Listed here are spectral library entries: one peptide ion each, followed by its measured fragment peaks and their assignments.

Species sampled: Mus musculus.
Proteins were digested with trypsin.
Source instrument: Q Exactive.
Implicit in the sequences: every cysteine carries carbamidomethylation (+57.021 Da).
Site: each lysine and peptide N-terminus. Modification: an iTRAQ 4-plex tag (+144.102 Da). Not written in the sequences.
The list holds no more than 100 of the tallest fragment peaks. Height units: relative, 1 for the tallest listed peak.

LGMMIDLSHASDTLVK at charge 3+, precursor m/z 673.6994
110.071 (1.00) = immonium H
805.407 (0.84) = b6
291.215 (0.80) = y1
577.296 (0.47) = b4
390.283 (0.40) = y2
806.476 (0.36) = y6
877.512 (0.35) = y7
446.255 (0.35) = b3
604.415 (0.30) = y4
987.513 (0.28) = b8-H2O
145.108 (0.27) = cleaved tag
690.380 (0.23) = b5
1005.524 (0.21) = b8
918.493 (0.19) = b7
209.103 (0.16) = int. HA
503.368 (0.15) = y3
175.119 (0.13)
780.390 (0.13)
507.789 (0.13) = y8^2
418.261 (0.12) = a3
719.442 (0.12) = y5
258.193 (0.12) = b1
549.301 (0.11) = a4
225.098 (0.11) = int. SH
823.515 (0.10)
136.076 (0.10)
230.198 (0.09) = a1
567.326 (0.08)
1014.572 (0.08) = y8
181.108 (0.08) = int. HA-CO
120.081 (0.08)
815.444 (0.08)
388.267 (0.07)
304.114 (0.07) = int. SDT
562.790 (0.07) = b9-H2O^2
708.344 (0.07) = b12^2
752.480 (0.06)
197.103 (0.06) = int. SH-CO
571.794 (0.06) = b9^2
538.263 (0.06)
886.480 (0.06)
420.258 (0.06)
296.136 (0.06) = int. SHA
714.395 (0.06)
315.214 (0.06) = b2
1201.653 (0.06)
788.466 (0.06) = y6-H2O
944.457 (0.05)
651.348 (0.05)
373.187 (0.05)
943.452 (0.05)
662.386 (0.05) = a5
859.502 (0.05) = y7-H2O
961.581 (0.05)
274.119 (0.05)
302.152 (0.05)
1101.610 (0.05) = y9
607.320 (0.05)
229.118 (0.05) = int. ID
360.158 (0.05) = int. MID
977.531 (0.04) = a8
1088.594 (0.04)
1070.539 (0.04)
320.109 (0.04) = int. GMM
228.182 (0.04)
498.784 (0.04) = y8-H2O^2
312.155 (0.04)
960.575 (0.04)
104.053 (0.04) = immonium M
804.406 (0.04)
557.797 (0.04)
749.862 (0.04) = b13-H2O^2
145.114 (0.04)
803.403 (0.04)
375.150 (0.04) = int. ASDT
286.103 (0.04) = int. SDT-H2O
215.139 (0.04) = int. TL
435.268 (0.04)
374.217 (0.04)
890.498 (0.04) = a7
411.162 (0.04) = int. HASD
614.342 (0.04)
501.317 (0.04)
399.187 (0.04)
338.183 (0.03) = int. LSH
207.088 (0.03) = int. SH-H2O
639.395 (0.03)
650.829 (0.03) = b11^2
655.351 (0.03)
531.308 (0.03)
460.270 (0.03)
488.235 (0.03)
370.257 (0.03)
429.302 (0.03)
179.093 (0.03)
417.203 (0.03)
348.238 (0.03)
249.124 (0.03)
221.129 (0.03)
308.173 (0.03)
Assignment confidence: high, 99%

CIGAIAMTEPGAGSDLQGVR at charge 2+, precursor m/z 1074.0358
546.283 (1.00) = b4
305.140 (0.61) = b1
475.245 (0.53) = b3
1056.542 (0.51) = y11
572.351 (0.50) = y5
277.145 (0.32) = a1
145.109 (0.32) = cleaved tag
291.214 (0.27)
730.405 (0.26) = b6
518.287 (0.25) = a4
659.367 (0.25) = b5
175.119 (0.22) = y1
1488.710 (0.13) = y15
266.080 (0.13)
110.071 (0.12)
1286.633 (0.11) = y13
138.055 (0.11)
485.199 (0.11) = int. PGAGSD
390.228 (0.11) = a2
179.048 (0.10)
418.223 (0.10) = b2
136.075 (0.09)
204.087 (0.09)
466.288 (0.09)
232.111 (0.08)
133.043 (0.07) = immonium C(cam)
631.368 (0.07) = a5
1418.690 (0.07)
120.081 (0.07)
246.157 (0.07)
1417.673 (0.07) = y14
467.187 (0.07)
459.266 (0.07) = y4
274.151 (0.07)
158.092 (0.06) = y1-NH3
1167.573 (0.06) = y12-H2O
388.266 (0.06)
533.315 (0.06)
489.314 (0.05)
372.237 (0.05)
1039.516 (0.05) = y11-NH3
1058.533 (0.05)
126.055 (0.05)
442.240 (0.05) = y4-NH3
159.092 (0.05)
1021.501 (0.05)
502.265 (0.05)
960.497 (0.05)
631.306 (0.05)
264.473 (0.05)
232.139 (0.04)
882.426 (0.04)
1527.022 (0.04)
242.149 (0.04) = int. LQ
390.282 (0.04)
574.401 (0.04)
1490.712 (0.04)
283.140 (0.04) = int. PGAG
341.091 (0.04)
914.258 (0.04)
462.277 (0.04)
1185.576 (0.04) = y12
1418.927 (0.04)
512.495 (0.04)
274.188 (0.04) = y2
670.358 (0.04) = y6-NH3
728.362 (0.04)
245.076 (0.04)
188.391 (0.04)
1189.509 (0.04)
337.151 (0.04)
328.932 (0.04)
179.736 (0.04)
259.993 (0.04)
337.484 (0.04)
232.488 (0.04)
225.097 (0.04)
223.495 (0.04)
315.224 (0.03)
226.119 (0.03) = int. PGA
269.125 (0.03)
180.796 (0.03)
121.989 (0.03)
113.783 (0.03)
128.409 (0.02)
101.221 (0.02)
Assignment confidence: high, 99%

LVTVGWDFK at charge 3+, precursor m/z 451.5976
159.092 (1.00) = immonium W
291.215 (0.90) = y1
438.283 (0.89) = y2
440.299 (0.52) = b3-H2O
458.308 (0.31) = b3
553.311 (0.31) = y3
258.193 (0.30) = b1
357.262 (0.28) = b2
416.226 (0.26)
130.065 (0.25)
547.267 (0.23)
404.299 (0.23)
136.076 (0.23)
120.081 (0.22) = immonium F
145.108 (0.19) = cleaved tag
614.399 (0.18) = b5
187.087 (0.18)
132.081 (0.17)
216.113 (0.16) = int. GW-CO
170.060 (0.11)
244.108 (0.11) = int. GW
235.107 (0.11)
457.335 (0.10)
230.198 (0.10) = a1
414.283 (0.10)
539.368 (0.09) = b4-H2O
285.087 (0.08)
173.128 (0.08) = int. VT-CO
456.332 (0.07)
678.307 (0.07)
535.300 (0.07) = y3-H2O
104.053 (0.06)
182.081 (0.05)
329.267 (0.05) = a2
175.119 (0.05)
165.055 (0.05)
110.071 (0.05)
246.193 (0.05)
529.383 (0.04) = a4
557.372 (0.04) = b4
519.271 (0.04)
517.383 (0.04)
604.416 (0.04)
301.199 (0.04)
430.313 (0.04) = a3
437.281 (0.04)
145.114 (0.04)
436.280 (0.03)
228.181 (0.03)
511.374 (0.03)
169.076 (0.03)
818.363 (0.03)
287.183 (0.03)
289.210 (0.03)
201.124 (0.03) = int. VT
796.408 (0.02) = y5
388.231 (0.02)
216.146 (0.02)
749.344 (0.02)
198.103 (0.02)
229.167 (0.02)
199.087 (0.02)
414.319 (0.02)
449.285 (0.02)
175.087 (0.02)
359.135 (0.02) = int. GWD
513.349 (0.02)
219.646 (0.02) = y2^2
556.401 (0.02)
459.268 (0.02)
596.388 (0.02) = b5-H2O
551.304 (0.02)
200.070 (0.02)
485.356 (0.02)
361.685 (0.02) = y4-NH3^2
378.245 (0.02)
422.256 (0.02)
420.271 (0.02) = y2-H2O
183.113 (0.02) = int. VT-H2O
675.451 (0.02)
536.292 (0.01)
545.263 (0.01)
428.335 (0.01)
448.268 (0.01)
357.212 (0.01) = int. VTVG
294.181 (0.01)
280.129 (0.01)
778.400 (0.01) = y5-H2O
739.388 (0.01) = y4
518.271 (0.01)
613.394 (0.01)
415.223 (0.01)
142.065 (0.01)
302.113 (0.01) = int. WD
331.205 (0.01)
374.287 (0.01)
143.103 (0.01)
158.093 (0.01)
217.097 (0.01)
160.076 (0.01)
Assignment confidence: high, 99%

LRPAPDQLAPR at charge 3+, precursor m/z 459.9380
291.215 (1.00)
110.071 (0.73)
388.195 (0.60)
216.123 (0.58)
175.119 (0.57) = y1
388.268 (0.57)
145.108 (0.55) = cleaved tag
163.119 (0.49)
331.173 (0.41)
773.433 (0.35)
397.736 (0.31) = b6^2
454.279 (0.25)
303.178 (0.25)
136.076 (0.23)
202.130 (0.22)
485.285 (0.21)
366.194 (0.20)
255.145 (0.20) = y2-NH3
400.230 (0.19)
555.326 (0.19)
120.081 (0.19)
226.119 (0.19)
584.352 (0.16) = y5
158.092 (0.16) = y1-NH3
702.393 (0.15)
232.141 (0.14)
397.268 (0.14) = b2-NH3
343.208 (0.14) = y3
260.136 (0.14)
567.325 (0.13) = y5-NH3
794.466 (0.13) = b6
476.227 (0.13)
188.151 (0.13)
438.284 (0.13) = y4-H2O
456.293 (0.13) = y4
301.199 (0.13)
216.145 (0.13)
565.358 (0.13) = b4-NH3
277.698 (0.12)
272.172 (0.12) = y2
288.203 (0.12)
345.225 (0.12)
228.182 (0.11)
461.765 (0.11) = b7^2
362.252 (0.11)
404.298 (0.11)
402.247 (0.10)
258.193 (0.10) = b1
441.259 (0.09)
174.136 (0.09)
213.087 (0.09)
494.236 (0.09)
145.114 (0.08)
582.386 (0.08) = b4
731.379 (0.08)
246.157 (0.08)
431.274 (0.08)
274.152 (0.08)
364.718 (0.07)
540.255 (0.07)
348.236 (0.07)
566.314 (0.07)
320.231 (0.07)
519.309 (0.07)
406.248 (0.07)
230.198 (0.07) = a1
225.098 (0.07)
334.228 (0.06)
594.312 (0.06)
699.378 (0.06) = y6
112.087 (0.06) = immonium R-NH3
446.252 (0.06)
198.123 (0.06)
183.113 (0.06)
102.055 (0.06)
617.357 (0.06)
235.119 (0.06)
802.417 (0.06)
447.767 (0.06)
661.400 (0.06)
501.277 (0.06)
378.248 (0.06)
796.432 (0.06) = y7
554.391 (0.06) = a4
407.205 (0.05)
603.303 (0.05)
531.288 (0.05)
273.167 (0.05)
922.524 (0.05) = b7
101.071 (0.05) = immonium Q
554.342 (0.05)
123.117 (0.05)
101.088 (0.05)
212.103 (0.05)
643.392 (0.05)
162.076 (0.05)
429.256 (0.05)
156.077 (0.05)
167.082 (0.05)
326.183 (0.05) = y3-NH3
Assignment confidence: fairly high, 90%